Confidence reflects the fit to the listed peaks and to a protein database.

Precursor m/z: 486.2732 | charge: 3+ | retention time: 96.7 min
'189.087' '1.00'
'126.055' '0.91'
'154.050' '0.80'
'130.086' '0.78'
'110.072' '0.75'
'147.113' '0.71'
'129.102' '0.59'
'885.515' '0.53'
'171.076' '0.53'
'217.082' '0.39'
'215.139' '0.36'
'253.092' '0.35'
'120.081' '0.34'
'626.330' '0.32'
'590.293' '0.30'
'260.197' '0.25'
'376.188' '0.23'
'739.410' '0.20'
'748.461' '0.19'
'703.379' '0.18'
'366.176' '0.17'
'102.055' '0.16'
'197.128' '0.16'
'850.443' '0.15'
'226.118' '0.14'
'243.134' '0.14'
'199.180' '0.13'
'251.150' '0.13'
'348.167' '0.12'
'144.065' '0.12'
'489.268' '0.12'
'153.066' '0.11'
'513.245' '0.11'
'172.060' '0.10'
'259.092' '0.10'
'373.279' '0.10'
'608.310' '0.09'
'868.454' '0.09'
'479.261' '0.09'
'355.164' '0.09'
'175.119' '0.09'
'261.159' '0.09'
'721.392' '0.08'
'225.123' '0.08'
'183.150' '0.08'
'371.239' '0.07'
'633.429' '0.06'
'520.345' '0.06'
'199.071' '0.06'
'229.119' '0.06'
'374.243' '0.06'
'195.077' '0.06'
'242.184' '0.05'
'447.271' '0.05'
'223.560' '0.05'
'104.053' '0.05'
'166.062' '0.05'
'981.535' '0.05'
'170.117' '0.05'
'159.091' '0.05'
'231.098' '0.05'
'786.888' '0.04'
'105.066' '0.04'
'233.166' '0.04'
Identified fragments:
a2: 189.087
y1-NH3: 130.086
Imm-H: 110.072
y1: 147.113
y1-H2O: 129.102
y7: 885.515
b2: 217.082
Imm-F: 120.081
y2: 260.197
internal DLF: 376.188
y6: 748.461
internal LHD: 366.176
Imm-E: 102.055
internal DLFL: 489.268
internal HDLF: 513.245
y3: 373.279
internal LLHD: 479.261
y5: 633.429
y4: 520.345
b2-H2O: 199.071
internal LFL: 374.243
y2-H2O: 242.184
Candidate: SEELLHDLFLIK
Estimated probability: 0.99
Alternative assignments: -
Mods: none | Formula: C68H109N15O20 | Monoisotopic mass: 1455.7973 Da | Mass error: +0.3 ppm | Share of listed intensity explained: 50% | Cleavages seen: 8 of 11

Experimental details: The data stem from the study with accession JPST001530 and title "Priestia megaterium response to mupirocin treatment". This sample is of Priestia megaterium NBRC 15308 = ATCC 14581 origin. Cleavage enzyme: trypsin. The mass spectrometer used for acquisition was Q Exactive.